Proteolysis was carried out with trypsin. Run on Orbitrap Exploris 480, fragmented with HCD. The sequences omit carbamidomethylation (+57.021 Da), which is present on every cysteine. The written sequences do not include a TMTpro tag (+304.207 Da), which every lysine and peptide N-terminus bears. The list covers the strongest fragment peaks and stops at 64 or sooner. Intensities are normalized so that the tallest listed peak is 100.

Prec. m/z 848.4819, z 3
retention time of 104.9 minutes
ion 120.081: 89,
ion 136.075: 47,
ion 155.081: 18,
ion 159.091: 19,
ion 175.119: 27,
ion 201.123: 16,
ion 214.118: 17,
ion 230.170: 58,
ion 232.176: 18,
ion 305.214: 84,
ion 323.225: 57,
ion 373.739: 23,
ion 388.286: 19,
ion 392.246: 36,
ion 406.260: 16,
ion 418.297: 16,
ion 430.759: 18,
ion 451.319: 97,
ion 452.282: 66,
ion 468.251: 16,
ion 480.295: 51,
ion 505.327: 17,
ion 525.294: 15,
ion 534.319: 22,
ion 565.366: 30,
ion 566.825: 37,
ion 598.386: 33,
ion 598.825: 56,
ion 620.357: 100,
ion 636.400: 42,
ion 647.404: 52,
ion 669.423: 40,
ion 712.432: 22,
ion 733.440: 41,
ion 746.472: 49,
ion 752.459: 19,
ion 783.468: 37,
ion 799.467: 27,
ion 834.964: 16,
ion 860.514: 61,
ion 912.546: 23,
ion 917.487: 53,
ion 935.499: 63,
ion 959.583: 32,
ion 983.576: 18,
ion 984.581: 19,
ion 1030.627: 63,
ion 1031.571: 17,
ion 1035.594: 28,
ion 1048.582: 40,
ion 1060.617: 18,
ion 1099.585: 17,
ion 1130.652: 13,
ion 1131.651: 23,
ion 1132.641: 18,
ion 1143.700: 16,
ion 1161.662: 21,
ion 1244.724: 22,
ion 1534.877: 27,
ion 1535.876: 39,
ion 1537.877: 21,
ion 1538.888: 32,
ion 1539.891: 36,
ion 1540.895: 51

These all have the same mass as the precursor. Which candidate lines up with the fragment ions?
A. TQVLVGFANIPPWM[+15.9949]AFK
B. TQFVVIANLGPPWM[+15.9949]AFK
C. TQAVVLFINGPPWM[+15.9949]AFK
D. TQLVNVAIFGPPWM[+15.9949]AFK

(D)

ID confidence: near certain, 99%
Fragment annotation: imm. F 120.081, imm. W 159.091, cleaved tag 305.214, b1 406.260, y1 451.319, b2 534.319, y7-CH4SO(2+) 566.825, y2 598.386, y7(2+) 598.825, b3 647.404, y3 669.423, b4 746.472, y4-CH4SO 752.459, b5 860.514, b6 959.583, b7 1030.627, y6-CH4SO 1035.594, y6 1099.585, y7-CH4SO 1132.641, b8 1143.700